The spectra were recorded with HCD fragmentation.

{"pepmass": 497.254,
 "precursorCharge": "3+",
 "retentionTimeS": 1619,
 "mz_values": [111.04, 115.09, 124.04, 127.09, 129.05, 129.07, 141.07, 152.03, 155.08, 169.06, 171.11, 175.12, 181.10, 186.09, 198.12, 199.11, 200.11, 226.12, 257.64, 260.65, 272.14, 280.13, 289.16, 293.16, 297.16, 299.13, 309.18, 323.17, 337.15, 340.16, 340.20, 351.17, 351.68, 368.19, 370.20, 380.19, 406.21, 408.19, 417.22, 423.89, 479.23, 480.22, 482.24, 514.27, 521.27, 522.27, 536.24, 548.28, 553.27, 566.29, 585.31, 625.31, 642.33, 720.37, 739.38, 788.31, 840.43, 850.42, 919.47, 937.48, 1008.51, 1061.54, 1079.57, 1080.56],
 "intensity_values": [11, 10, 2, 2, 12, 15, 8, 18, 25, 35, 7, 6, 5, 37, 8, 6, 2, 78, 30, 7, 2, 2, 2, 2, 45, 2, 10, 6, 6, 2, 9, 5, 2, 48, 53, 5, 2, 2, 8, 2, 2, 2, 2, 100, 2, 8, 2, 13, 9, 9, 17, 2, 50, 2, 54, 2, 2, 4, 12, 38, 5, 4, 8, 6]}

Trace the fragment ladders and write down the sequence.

The precursor appears at m/z 497.254 with charge 3+; its neutral mass is 1488.740 Da.

Start at 19.018 (water plus a proton) and follow the y series from the C-terminus:
y1 175.12: +156.10 = R
y2 289.16: +114.04 = N
y3 417.22: +128.06 = Q
y4 514.27: +97.05 = P
y5 585.31: +71.04 = A
y6 642.33: +57.02 = G
y7 739.38: +97.05 = P
y8 840.43: +101.05 = T
y9 937.48: +97.05 = P
y10 1008.51: +71.03 = A
Remaining mass between the last y ion and MH+: 481.24 = a gap, not read here

b series, read from the N-terminus, starting from a proton (1.007):
b2 186.09: +185.08 = a gap (could be A + N, or G + Q, in either order)
b 482.24: +296.15 = a gap, not read here
b 553.27: +71.03 = A

So far the sequence reads [gap 185.08][gap 296.15]APTPGAPQNR, with masses in place of the unread parts.

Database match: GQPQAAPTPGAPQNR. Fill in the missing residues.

GQ weighs 185.080, for the gap of 185.08.
PQA weighs 296.148, for the gap of 296.15.
The whole peptide comes to 1488.743 Da, against 1488.740 measured.

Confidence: 99%
Ions assigned: {"175.12": "y1", "289.16": "y2", "417.22": "y3", "514.27": "y4", "257.64": "y4++", "585.31": "y5", "293.16": "y5++", "642.33": "y6", "739.38": "y7", "370.20": "y7++", "840.43": "y8", "937.48": "y9", "1008.51": "y10", "186.09": "b2", "482.24": "b5", "553.27": "b6", "272.14": "y2-NH3", "625.31": "y6-NH3", "919.47": "y9-H2O", "1061.54": "y11-H2O", "169.06": "b2-NH3", "536.24": "b6-NH3", "127.09": "int PG-CO", "129.07": "int GA", "155.08": "int PG", "171.11": "int PT-CO", "181.10": "int PT-H2O", "198.12": "int QP-CO", "199.11": "int PT", "226.12": "int QP", "297.16": "int PQA", "323.17": "int PGAP", "340.16": "int PQN", "368.19": "int PQAA", "521.27": "int PTPGAP", "566.29": "int PQAAPT"}